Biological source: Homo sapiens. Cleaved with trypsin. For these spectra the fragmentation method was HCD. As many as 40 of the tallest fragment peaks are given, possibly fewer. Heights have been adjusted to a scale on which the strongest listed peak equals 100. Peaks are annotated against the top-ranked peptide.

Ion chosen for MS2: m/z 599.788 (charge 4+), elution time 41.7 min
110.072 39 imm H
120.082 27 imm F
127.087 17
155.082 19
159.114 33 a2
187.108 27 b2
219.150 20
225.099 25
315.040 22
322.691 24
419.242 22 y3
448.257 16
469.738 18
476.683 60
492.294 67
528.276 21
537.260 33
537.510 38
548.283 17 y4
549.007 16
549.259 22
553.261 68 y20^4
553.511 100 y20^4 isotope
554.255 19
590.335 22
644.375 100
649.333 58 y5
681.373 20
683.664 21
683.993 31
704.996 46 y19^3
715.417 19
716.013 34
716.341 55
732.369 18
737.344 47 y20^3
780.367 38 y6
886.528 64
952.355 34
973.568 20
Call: VSPGTRPTAM[Oxidation]GSFSSHMTEFPR, probability 60%; else VSPGTRPTAMGSFSSHM[Oxidation]TEFPR, probability 30%
Observed mass: 2395.123 Da